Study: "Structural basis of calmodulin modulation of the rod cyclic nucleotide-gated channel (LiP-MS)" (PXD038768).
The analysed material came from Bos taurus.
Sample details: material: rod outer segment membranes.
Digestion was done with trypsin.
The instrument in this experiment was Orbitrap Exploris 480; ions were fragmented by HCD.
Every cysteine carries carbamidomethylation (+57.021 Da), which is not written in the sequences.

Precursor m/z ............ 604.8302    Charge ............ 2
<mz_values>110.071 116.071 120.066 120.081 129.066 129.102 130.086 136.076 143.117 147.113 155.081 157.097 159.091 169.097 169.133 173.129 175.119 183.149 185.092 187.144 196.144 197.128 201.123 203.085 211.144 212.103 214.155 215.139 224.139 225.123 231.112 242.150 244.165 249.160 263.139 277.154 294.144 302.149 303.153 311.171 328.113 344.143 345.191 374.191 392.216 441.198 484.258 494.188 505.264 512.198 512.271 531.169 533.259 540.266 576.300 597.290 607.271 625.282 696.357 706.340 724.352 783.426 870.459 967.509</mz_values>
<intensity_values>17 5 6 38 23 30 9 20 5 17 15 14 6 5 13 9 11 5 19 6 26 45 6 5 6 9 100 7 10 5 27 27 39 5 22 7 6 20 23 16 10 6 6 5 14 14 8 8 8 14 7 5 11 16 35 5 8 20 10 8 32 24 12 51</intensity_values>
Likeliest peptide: QIPSPDDLVPK
ID confidence: very strong, 99%
Lower-ranked matches: -
Chemical formula: C54H89N13O18; Mass error: +0.8 ppm; Share of listed intensity explained: 42%; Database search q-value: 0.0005; Protein match: Plasma membrane calcium-transporting ATPase 4 (ATP2B4, D3K0R6); Protein positions: 489-499; Protein's organism: Bos taurus; Specificity: one end was not made by the enzyme; Order not shown by the fragments: Q1-I2, P5-V9
Annotation: y1-H2O (129.102) | y1-NH3 (130.086) | y1 (147.113) | a2 (214.155) | b2-H2O (224.139) | b2-NH3 (225.123) | b2 (242.150) | y2 (244.165) | int. PDD (328.113) | int. DDL (344.143) | y7^2+ (392.216) | int. PDDL (441.198) | y9^2+ (484.258) | int. PSPDD (512.198) | int. PDDLV (540.266) | int. PSPDDL (625.282) | y7 (783.426) | y8 (870.459) | y9 (967.509)